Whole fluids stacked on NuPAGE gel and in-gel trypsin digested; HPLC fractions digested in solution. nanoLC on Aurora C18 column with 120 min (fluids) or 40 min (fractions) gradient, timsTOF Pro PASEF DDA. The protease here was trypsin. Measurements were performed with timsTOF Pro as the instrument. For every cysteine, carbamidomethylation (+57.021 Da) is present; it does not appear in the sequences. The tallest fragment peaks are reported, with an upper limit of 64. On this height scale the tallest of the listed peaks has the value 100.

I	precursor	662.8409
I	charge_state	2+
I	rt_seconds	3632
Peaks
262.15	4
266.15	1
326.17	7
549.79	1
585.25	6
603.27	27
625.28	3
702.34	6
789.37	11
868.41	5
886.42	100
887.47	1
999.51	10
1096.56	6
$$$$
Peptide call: DLPLPSVPEDSR
Match probability: 0.99
Modifications: none
Formula: C57H93N15O21
Monoisotopic mass: 1323.6670 Da
Share of listed intensity explained: 95%
Bond coverage: 7 of 11
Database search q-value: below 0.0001
Observed mass: 1323.667 Da
Order taken from the database: D1-L2, P8-D10, S11-R12
Peaks accounted for: 262.15 (y2) | 326.17 (b3) | 603.27 (y5) | 625.28 (internal-PSVPED) | 702.34 (y6) | 789.37 (y7) | 868.41 (y8-18) | 886.42 (y8) | 999.51 (y9) | 1096.56 (y10)